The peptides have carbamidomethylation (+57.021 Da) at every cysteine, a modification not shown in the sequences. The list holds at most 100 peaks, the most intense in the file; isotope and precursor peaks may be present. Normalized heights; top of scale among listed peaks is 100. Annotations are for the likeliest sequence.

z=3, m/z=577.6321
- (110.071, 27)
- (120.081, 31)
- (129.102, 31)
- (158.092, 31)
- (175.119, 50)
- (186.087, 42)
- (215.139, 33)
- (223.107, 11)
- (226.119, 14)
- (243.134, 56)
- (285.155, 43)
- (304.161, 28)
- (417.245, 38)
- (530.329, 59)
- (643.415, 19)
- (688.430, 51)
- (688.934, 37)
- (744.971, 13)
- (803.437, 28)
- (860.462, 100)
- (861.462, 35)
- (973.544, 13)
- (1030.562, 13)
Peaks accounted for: y1 at 175.119, y2 at 304.161, y3 at 417.245, y4 at 530.329, y5 at 643.415, y6 at 803.437, y7 at 860.462, y8 at 973.544, y9 at 1030.562, b2 at 186.087, b3 at 285.155, a2 at 158.092, internal LE-28 at 215.139, internal LE at 243.134, y7 isotope at 861.462
Assignment: NAVGGGTGSGLGCLLLER (confidence 99%)
Molecular formula: C71H123N23O25S | Mass error: -2.1 ppm | Explained intensity: 73% | Cleavages seen: 11 of 17 | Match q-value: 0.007 | Species: Toxoplasma gondii | Observed mass: 1729.874 Da

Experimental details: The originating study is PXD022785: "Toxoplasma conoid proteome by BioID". Biological source: Toxoplasma gondii RH. Proteolytic enzyme: trypsin. Measurements were performed with Q Exactive as the instrument.